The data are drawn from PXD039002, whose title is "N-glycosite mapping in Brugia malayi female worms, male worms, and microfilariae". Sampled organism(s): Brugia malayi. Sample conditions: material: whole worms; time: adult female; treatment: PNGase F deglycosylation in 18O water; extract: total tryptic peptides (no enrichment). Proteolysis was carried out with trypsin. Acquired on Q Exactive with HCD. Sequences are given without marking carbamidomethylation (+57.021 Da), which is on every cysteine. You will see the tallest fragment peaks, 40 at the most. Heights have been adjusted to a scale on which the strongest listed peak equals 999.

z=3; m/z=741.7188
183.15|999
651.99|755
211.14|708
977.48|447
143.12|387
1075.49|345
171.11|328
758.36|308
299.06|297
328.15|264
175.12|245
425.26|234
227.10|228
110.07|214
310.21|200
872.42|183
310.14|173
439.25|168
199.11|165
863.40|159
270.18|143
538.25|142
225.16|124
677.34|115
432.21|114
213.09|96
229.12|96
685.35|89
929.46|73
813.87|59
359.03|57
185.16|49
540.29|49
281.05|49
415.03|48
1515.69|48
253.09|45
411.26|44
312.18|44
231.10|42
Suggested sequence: GLVPIVEPETLPDGEHDLHR
P(correct): 0.99
PTMs: none
Chemical formula: C98H155N27O32
Calculated mass: 2222.1331 Da
Precursor error: +0.6 ppm
Share of listed intensity explained: 89%
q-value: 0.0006
Source protein: Fructose-bisphosphate aldolase (bma-aldo-1, A0A0H5S7G0)
Species: Brugia malayi
Specificity: one end was not made by the enzyme
Order not fixed by the main ion series: G1-L2, P4-I5, V6-E7, P8-L11, P12-D13, G14-E15
Matched peaks: 175.12 -> y1+, 312.18 -> y2+, 425.26 -> y3+, 540.29 -> y4+, 677.34 -> y5+, 863.40 -> y7+, 432.21 -> y7++, 1075.49 -> y9+, 538.25 -> y9++, 758.36 -> y13++, 872.42 -> y15++, 977.48 -> y17++, 651.99 -> y17+++, 171.11 -> b2+, 270.18 -> b3+, 813.87 -> y14-H2O++, 143.12 -> a2+, 183.15 -> internal PI-CO, 199.11 -> internal EP-CO, 211.14 -> internal PI, 213.09 -> internal PD, 227.10 -> internal EP, 229.12 -> internal VE, 231.10 -> internal ET, 253.09 -> internal HD, 310.14 -> internal PET-H2O, 310.21 -> internal LVP, 328.15 -> internal PET, 439.25 -> internal PIVE, 110.07 -> imm(H)